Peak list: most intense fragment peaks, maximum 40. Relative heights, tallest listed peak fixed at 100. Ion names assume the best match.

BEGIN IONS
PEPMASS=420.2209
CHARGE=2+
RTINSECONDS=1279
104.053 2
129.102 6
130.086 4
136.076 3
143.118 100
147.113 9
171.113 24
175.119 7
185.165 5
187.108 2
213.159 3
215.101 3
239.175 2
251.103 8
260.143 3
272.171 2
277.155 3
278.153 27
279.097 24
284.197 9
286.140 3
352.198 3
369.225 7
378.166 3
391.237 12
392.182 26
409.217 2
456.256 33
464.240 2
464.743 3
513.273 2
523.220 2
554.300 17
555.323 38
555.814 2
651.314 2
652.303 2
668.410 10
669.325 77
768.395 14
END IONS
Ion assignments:
y1 147.113
y2 278.153
y3 391.237
y4 554.300
y5 669.325
y6 768.395
b2 171.113
b3 286.140
y1-H2O 129.102
y1-NH3 130.086
y2-H2O 260.143
y5-H2O 651.314
y5-NH3 652.303
a2 143.118
internal-VD-CO 187.108
internal-VD 215.101
internal-DY-CO 251.103
internal-YL 277.155
internal-DY 279.097
internal-VDY 378.166
internal-DYL 392.182
internal-DYLM 523.220
imm M 104.053
imm Y 136.076
Possible sequences:
#1 AVDYLMK, probability 0.99
Formula: C38H62N8O11S
Theoretical neutral mass: 838.4259 Da
Precursor error: +1.6 ppm
Bonds covered: 6 of 6
Protein match: UDP-glucose 4-epimerase (Amuc_1125, B2UR66)
Position in protein: 237-243
Species: Akkermansia muciniphila
Observed mass: 838.427 Da
Looks chimeric with: GLIVSPPR [z=2] - y1 175.119, y2 272.171, b3 284.197, y3 369.225, y4 456.256, y5 555.323, y6 668.410

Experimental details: The biological material was derived from Akkermansia muciniphila ATCC BAA-835. Digestion of the proteins employed trypsin. Recorded with HCD fragmentation (instrument: Orbitrap Exploris 480).